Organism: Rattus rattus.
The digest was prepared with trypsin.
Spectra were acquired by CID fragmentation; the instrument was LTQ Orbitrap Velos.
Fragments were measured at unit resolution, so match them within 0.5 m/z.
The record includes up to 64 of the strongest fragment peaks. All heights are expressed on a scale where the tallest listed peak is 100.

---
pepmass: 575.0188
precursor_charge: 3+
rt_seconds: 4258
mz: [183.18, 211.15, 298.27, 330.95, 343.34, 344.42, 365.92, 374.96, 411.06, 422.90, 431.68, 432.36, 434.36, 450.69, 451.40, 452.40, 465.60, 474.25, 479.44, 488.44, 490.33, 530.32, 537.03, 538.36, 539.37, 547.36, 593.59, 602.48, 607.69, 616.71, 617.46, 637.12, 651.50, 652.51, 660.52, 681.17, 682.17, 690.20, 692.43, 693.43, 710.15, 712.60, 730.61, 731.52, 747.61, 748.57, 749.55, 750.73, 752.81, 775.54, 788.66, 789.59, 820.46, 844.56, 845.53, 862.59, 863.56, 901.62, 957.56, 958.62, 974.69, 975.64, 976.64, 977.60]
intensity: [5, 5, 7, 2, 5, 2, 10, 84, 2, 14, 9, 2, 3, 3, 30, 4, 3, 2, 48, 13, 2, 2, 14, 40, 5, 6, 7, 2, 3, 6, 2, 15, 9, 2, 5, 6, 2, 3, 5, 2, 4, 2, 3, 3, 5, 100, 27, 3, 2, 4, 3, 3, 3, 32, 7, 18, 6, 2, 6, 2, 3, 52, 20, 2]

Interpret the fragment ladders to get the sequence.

For precursor m/z 575.0188 and charge 3+: neutral mass 1722.035 Da.

y ions, from the C-terminus, starting at water plus a proton (19.018):
y1 451.40: +432.38 = K(+304.21)
y2 538.36: +86.96 = S
y3 651.50: +113.14 = L/I
y4 748.57: +97.07 = P
Difference between MH+ and the last y ion: 974.47 = an unread stretch

Stepping through the b ions from the N-terminus, beginning from a proton (1.007):
b2 547.36: +546.35 = a gap, perhaps E + L/I, or N + Q, after taking off the terminal +304.21
b3 660.52: +113.16 = L/I
b4 775.54: +115.02 = D
b5 862.59: +87.05 = S
b6 975.64: +113.05 = L/I

Putting the steps together: [546.35]LDSLPLSK(+304.21). This is not a full sequence. Each L may be isoleucine.

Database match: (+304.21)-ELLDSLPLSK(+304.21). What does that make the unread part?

The gap of 546.35 is (+304.21)-EL, calculated 546.332.
Peptide mass: 1722.039 Da (calculated).

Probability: 99%
Explained peaks: y1 (451.40); y2 (538.36); y3 (651.50); y4 (748.57); y4^2 (374.96); b2 (547.36); b3 (660.52); b4 (775.54); b5 (862.59); b6 (975.64); b6^2 (488.44); b7^2 (537.03); b9^2 (637.12); y4-H2O (730.61); b6-H2O^2 (479.44); b5-H2O^2 or y5-NH3^2 (422.90); y5^2 or b5^2 (431.68); b5-H2O or y5-NH3 (844.56); y1+i (452.40); y2+i (539.37); y3+i (652.51); y4+i (749.55); b5+i (863.56); b6+i (976.64)